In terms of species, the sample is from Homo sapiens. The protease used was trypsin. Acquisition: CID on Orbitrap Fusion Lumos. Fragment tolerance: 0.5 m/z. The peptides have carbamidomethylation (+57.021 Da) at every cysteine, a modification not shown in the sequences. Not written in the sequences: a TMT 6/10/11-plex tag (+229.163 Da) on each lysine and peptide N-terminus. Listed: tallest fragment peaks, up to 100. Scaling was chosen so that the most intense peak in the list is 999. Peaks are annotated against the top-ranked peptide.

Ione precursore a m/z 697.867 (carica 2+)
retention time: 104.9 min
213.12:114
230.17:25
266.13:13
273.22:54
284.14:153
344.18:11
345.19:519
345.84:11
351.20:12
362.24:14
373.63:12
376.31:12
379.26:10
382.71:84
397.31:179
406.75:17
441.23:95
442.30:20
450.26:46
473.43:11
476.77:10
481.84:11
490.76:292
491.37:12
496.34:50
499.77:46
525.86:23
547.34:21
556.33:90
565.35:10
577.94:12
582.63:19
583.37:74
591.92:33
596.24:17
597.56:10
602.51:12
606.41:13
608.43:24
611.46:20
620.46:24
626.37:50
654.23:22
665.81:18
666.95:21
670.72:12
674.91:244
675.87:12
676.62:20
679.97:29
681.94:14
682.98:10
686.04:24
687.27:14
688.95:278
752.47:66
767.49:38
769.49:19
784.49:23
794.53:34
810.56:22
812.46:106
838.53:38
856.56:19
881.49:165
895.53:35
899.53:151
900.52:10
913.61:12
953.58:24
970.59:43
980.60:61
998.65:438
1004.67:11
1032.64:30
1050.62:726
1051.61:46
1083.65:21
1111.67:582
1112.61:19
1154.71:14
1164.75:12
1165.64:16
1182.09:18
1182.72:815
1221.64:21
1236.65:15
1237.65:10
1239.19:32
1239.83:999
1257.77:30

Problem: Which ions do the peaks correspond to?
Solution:
* 213.12 = y2
* 284.14 = y3
* 397.31 = y4
* 496.34 = y5
* 583.37 = y6
* 953.58 = y9
* 1050.62 = y10
* 525.86 = y10(2+)
* 345.19 = b1
* 442.30 = b2
* 626.37 = b4
* 812.46 = b5
* 899.53 = b6
* 998.65 = b7
* 1111.67 = b8
* 1182.72 = b9
* 1239.83 = b10
* 838.53 = y8-H2O
* 1032.64 = y10-H2O
* 608.43 = b4-H2O
* 794.53 = b5-H2O
* 881.49 = b6-H2O
* 980.60 = b7-H2O
* 1221.64 = b10-H2O
* 784.49 = a5
* 970.59 = a7
* 1083.65 = a8
* 688.95 = parent-H2O(2+)
* 900.52 = b6 iso1
* 1051.61 = y10 iso1
* 1112.61 = b8 iso1

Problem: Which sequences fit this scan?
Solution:
#1 DPPSWSVLAGH (firm, 99%)

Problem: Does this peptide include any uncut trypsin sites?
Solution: No missed cleavages.